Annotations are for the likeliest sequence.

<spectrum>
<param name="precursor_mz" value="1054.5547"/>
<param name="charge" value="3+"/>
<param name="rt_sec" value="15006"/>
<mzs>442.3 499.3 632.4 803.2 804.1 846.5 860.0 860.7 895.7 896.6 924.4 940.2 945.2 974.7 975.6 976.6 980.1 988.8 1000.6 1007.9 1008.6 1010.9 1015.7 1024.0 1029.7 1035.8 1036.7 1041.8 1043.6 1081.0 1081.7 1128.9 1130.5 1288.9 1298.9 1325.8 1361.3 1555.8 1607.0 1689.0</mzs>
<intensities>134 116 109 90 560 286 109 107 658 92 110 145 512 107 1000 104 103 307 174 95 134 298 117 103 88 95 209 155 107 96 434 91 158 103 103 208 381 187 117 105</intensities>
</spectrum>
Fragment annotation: 442.3: y5 | 499.3: y6 | 1043.6: y11 | 1130.5: y12 | 1555.8: y17 | 846.5: b6 | 975.6: b7 | 1607.0: b13 | 804.1: b13^2+ | 895.7: b15^2+ | 1288.9: b23^2+ | 1007.9: b18-H2O^2+ | 976.6: b7 isotope
Top candidate: [+229.1629]-FSAVLVEPPPLNLPSAGLSSQELSGPGDGP
Assignment confidence: low
Observed mass: 3160.642 Da

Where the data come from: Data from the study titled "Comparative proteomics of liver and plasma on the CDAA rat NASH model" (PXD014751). Material from Rattus norvegicus was analysed. Experimental condition: strain: Han Wistar (RjHan:WI); time: 12 weeks on diet; diet: CDAA and CSAA animals mixed in one TMT plex. Digestion of the proteins employed trypsin. Fragmentation was carried out by CID, with Orbitrap Fusion Lumos as the instrument. Fragments were measured at unit resolution, so match them within 0.5 m/z.